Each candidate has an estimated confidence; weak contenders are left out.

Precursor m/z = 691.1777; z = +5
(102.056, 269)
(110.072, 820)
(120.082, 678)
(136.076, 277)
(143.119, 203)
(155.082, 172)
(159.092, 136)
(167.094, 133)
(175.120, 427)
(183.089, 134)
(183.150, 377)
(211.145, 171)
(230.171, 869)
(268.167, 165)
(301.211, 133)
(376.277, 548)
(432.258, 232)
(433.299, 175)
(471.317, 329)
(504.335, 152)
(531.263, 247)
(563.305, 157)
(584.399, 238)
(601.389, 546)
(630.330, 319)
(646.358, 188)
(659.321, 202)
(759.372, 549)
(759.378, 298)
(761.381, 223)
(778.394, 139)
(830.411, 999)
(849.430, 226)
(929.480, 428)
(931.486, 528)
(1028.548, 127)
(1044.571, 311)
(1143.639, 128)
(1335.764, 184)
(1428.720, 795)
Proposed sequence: [TMT6plex]-ALGIFGDSVTTDHISPAGSIK[TMT6plex]DTSPAGK[TMT6plex], carrying a sodium ion in place of a proton (+21.982 Da) at an undetermined site
Chance of being right: 40%
Other candidates: something else [60%]
Neutral mass: 3450.852 Da
Annotation:
(102.056, 269) ?
(110.072, 820) imm. H
(120.082, 678) imm. F
(136.076, 277) ?
(143.119, 203) ?
(155.082, 172) ?
(159.092, 136) ?
(167.094, 133) ?
(175.120, 427) ?
(183.089, 134) ?
(183.150, 377) ?
(211.145, 171) ?
(230.171, 869) whole tag
(268.167, 165) ?
(301.211, 133) b1
(376.277, 548) y1
(432.258, 232) ?
(433.299, 175) y2
(471.317, 329) b3
(504.335, 152) y3
(531.263, 247) ?
(563.305, 157) ?
(584.399, 238) b4
(601.389, 546) y4
(630.330, 319) ?
(646.358, 188) ?
(659.321, 202) ?
(759.372, 549) ?
(759.378, 298) ?
(761.381, 223) ?
(778.394, 139) ?
(830.411, 999) ?
(849.430, 226) ?
(929.480, 428) ?
(931.486, 528) ?
(1028.548, 127) ?
(1044.571, 311) ?
(1143.639, 128) ?
(1335.764, 184) ?
(1428.720, 795) b12

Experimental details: The sample was taken from Cupriavidus necator H16. Cells lysed in urea or heated over a 30–100 °C gradient then lysed; tryptic digestion, TMT-10plex labelling for thermal profiling; nano-LC C18, 300 min gradient; Q Exactive positive mode, top-12 DDA HCD; MaxQuant search. Sample details: strain: H16; material: cells. The protein sample was treated with trypsin for digestion. The instrument used was Q Exactive. The software merged each recognised isotope cluster into one peak at charge 1.